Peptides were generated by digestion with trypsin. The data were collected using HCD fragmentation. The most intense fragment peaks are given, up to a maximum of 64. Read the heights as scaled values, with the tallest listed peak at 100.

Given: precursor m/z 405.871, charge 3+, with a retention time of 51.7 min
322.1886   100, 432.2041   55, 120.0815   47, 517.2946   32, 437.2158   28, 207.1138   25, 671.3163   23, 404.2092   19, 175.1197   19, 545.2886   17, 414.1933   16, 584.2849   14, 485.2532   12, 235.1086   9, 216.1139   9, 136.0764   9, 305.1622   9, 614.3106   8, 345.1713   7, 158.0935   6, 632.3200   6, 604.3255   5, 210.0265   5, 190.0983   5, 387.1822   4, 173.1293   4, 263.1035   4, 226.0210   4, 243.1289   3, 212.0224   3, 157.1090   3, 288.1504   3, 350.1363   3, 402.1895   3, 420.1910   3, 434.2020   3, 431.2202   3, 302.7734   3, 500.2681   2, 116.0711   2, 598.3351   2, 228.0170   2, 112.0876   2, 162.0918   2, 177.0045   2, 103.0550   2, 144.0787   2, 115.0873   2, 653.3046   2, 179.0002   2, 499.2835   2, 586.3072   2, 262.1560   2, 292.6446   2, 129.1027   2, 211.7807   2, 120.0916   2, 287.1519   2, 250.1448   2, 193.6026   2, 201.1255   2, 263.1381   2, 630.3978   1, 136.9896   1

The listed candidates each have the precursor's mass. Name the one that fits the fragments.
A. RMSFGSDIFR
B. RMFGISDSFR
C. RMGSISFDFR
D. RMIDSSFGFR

Best fit: C

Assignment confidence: very high, 99%
Matched peaks: 322.1886: y2+, 432.2041: b4+, 120.0815: imm. F, 517.2946: a5+, 437.2158: y3+, 207.1138: int. SF-CO, 671.3163: y5+, 404.2092: a4+, 175.1197: y1+, 545.2886: b5+, 414.1933: b4-H2O+, 584.2849: y4+, 235.1086: int. SF, 305.1622: y2-NH3+, 614.3106: b6-H2O+, 345.1713: b3+, 158.0935: y1-NH3+, 632.3200: b6+, 604.3255: a6+, 173.1293: int. SI-CO, 263.1035: int. FD, 157.1090: y1-H2O+, 288.1504: b2+, 350.1363: int. SFD, 420.1910: y3-NH3+, 112.0876: imm. R-NH3, 653.3046: y5-H2O+, 292.6446: y4++, 201.1255: int. SI